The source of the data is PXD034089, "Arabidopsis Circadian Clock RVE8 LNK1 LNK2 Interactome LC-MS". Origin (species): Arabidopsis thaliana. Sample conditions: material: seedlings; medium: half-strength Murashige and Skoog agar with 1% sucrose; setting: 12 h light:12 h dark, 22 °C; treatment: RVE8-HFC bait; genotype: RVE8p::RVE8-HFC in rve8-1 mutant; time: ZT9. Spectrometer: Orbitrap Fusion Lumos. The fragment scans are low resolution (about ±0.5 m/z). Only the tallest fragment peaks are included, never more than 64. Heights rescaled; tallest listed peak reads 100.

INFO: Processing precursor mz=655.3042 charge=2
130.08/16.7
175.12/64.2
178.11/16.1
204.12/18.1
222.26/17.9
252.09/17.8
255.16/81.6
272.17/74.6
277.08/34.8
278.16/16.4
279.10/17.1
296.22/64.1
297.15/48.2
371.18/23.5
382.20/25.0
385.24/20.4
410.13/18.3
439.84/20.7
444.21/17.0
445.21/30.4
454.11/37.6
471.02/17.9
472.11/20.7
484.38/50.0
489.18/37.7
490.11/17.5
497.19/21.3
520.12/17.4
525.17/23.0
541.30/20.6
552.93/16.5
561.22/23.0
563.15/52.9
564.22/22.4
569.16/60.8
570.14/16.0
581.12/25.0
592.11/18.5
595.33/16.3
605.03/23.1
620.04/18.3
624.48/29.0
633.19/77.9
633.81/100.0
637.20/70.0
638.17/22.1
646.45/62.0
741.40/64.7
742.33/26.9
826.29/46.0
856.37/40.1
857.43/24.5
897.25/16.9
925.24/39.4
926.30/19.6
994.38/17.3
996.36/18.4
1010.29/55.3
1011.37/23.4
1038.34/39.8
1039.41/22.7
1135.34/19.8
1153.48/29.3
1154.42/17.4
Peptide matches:
  GVVES[Phospho]NC[Carbamidomethyl]LVPR (secure, 99%)
Precursor mass error: +3.1 ppm
Intensity explained: 28%
Cleavages seen: 6 of 10
Precursor neutral mass: 1308.594 Da
Labelled peaks: y1 175.12; y2-17 255.16; y2 272.17; y3 371.18; b4 385.24; y4 484.38; prec-18^2 646.45; b7 826.29; y7 925.24; y7 isotope 926.30; b9 1038.34; b9 isotope 1039.41; y9 1153.48; y9 isotope 1154.42